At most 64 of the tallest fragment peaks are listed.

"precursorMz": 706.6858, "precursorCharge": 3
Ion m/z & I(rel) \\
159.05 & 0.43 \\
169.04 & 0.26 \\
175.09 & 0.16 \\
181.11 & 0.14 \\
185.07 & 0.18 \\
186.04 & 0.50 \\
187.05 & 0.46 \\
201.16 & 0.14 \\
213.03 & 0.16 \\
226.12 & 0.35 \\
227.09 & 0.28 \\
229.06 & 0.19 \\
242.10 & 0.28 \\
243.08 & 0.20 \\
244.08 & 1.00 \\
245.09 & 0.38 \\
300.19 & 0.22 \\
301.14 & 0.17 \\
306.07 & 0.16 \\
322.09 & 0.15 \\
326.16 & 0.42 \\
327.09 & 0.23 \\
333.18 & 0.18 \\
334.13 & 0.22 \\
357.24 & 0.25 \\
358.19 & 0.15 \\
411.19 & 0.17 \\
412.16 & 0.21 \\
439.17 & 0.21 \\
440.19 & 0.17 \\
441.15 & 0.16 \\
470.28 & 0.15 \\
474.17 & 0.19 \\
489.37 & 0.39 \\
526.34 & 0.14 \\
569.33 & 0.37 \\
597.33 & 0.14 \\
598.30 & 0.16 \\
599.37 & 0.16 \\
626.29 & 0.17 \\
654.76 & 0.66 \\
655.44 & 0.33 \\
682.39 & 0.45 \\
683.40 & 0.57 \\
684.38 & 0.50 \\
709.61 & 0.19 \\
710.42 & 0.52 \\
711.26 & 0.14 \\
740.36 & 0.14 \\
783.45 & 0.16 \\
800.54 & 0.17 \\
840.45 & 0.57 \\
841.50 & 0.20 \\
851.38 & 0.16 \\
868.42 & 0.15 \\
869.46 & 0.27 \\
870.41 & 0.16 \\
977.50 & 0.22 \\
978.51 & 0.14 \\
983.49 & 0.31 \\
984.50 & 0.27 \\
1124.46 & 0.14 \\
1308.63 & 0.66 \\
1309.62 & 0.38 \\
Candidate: ANFWYQPSFHGVDLSALR[+10.0083] (99%)
Modifications: a heavy SILAC label on R18; Elemental formula: C93[13C]6H138N22[15N]4O26; Precursor error: -0.1 ppm; Matched intensity: 42%; Backbone bonds with an ion: 12 of 17; From protein: Histone-arginine methyltransferase CARM1 (CARM1, Q86X55); Residues: 310-327; Taxon: Homo sapiens; Measured neutral mass: 2117.036 Da; Order not shown by the fragments: P7-F9, L14-L17
Explained peaks: imm(W) 159.05; b2-NH3 169.04; y1 185.07; b2 186.04; b3 333.18; y9++ 489.37; y5 569.33; y11-H2O++ 597.33; y12++ 654.76; b5 682.39; y17+++ 683.40; y6 684.38; y7 783.45; y14++ 800.54; y8 840.45; y8 isotope 841.50; y9 977.50; y9 isotope 978.51; y10 or b9-NH3 1124.46; y12 1308.63; y12 isotope 1309.62

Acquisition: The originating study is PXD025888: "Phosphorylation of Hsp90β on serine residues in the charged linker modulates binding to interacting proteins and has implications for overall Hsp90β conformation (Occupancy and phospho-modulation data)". Species: Homo sapiens. MS used: Orbitrap Fusion. The fragment scans are low resolution (about ±0.5 m/z).